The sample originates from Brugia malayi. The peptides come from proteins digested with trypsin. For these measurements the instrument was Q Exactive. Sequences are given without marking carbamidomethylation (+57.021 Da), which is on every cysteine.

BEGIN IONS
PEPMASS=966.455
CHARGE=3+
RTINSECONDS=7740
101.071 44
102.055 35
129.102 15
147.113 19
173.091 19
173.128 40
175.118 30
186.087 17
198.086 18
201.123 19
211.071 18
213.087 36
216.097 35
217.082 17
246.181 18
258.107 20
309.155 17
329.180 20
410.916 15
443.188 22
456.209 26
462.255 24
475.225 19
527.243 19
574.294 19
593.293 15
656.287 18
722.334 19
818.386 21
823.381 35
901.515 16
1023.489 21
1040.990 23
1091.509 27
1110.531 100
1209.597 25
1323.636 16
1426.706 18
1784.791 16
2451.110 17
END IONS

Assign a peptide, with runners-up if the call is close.
SIQSETATPTQEAETNVSSITEMSEVK
Match confidence: 0.99

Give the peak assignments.
* 101.071 = immonium Q
* 102.055 = immonium E
* 129.102 = y1-H2O
* 147.113 = y1
* 173.091 = internal TA
* 173.128 = a2
* 198.086 = internal QS-H2O
* 201.123 = b2
* 216.097 = internal QS
* 217.082 = internal SE
* 246.181 = y2
* 258.107 = internal QE
* 329.180 = b3
* 456.209 = internal PTQE
* 462.255 = y4
* 527.243 = b5-H2O
* 593.293 = y5
* 656.287 = internal PTQEAE
* 722.334 = y6
* 818.386 = b8
* 823.381 = y7
* 1023.489 = y9
* 1110.531 = y10
* 1209.597 = y11
* 1323.636 = y12

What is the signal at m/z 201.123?
The peak at m/z 201.123 is assigned to b2, which represents the first 2 residues (SI), charge 1+.

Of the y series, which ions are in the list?
y1, y2, y4, y5, y6, y7, y9, y10, y11 and y12.

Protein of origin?
non-specific serine/threonine protein kinase (bma-unc-22, A0A0K0JSP5), residues 266 to 292.